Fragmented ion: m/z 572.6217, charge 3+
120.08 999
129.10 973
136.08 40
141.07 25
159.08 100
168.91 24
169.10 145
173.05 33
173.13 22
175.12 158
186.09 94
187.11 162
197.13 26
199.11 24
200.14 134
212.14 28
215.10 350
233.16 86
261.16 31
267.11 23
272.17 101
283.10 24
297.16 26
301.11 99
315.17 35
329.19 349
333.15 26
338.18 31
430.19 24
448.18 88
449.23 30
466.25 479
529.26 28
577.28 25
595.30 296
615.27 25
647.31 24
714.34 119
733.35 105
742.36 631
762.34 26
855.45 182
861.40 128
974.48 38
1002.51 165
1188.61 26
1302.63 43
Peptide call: VDAKDGQFLFEHGPR, probability 0.99
PTMs: none | Molecular formula: C77H114N22O23 | Calculated monoisotopic mass: 1714.8427 Da | Precursor mass error: +0.3 ppm | Matched intensity: 75% | Observed mass: 1714.843 Da
Peak assignments:
| m/z | ion |
|---|---|
| 120.08 | F immonium |
| 742.36 | y6 |
| 466.25 | y4 |
| 215.10 | b2 |
| 329.19 | y3 |
| 595.30 | y5 |
| 855.45 | y7 |
| 1002.51 | y8 |
| 187.11 | a2 |
| 175.12 | y1 |
| 200.14 | AK internal |
| 861.40 | b8 |
| 714.34 | b7 |
| 272.17 | y2 |
| 301.11 | DGQ internal |
| 186.09 | GQ internal |
| 448.18 | DGQF internal |
| 233.16 | FL-CO internal |
| 1302.63 | y11 |
| 974.48 | b9 |
| 315.17 | DAK internal |
| 173.05 | DG internal |
| 261.16 | FL internal |
| 449.23 | y4-NH3 |
| 529.26 | b5 |
| 333.15 | GQF internal |
| 577.28 | y5-H2O |
| 199.11 | b4-NH3 2+ |
| 430.19 | DAKD internal |
| 267.11 | EH internal |

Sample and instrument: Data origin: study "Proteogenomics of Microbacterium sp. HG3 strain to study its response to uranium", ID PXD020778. The sample was sourced from Microbacterium sp. Conditions of this sample: strain: HG3. Protease for the digest: trypsin. Which instrument? Q Exactive HF.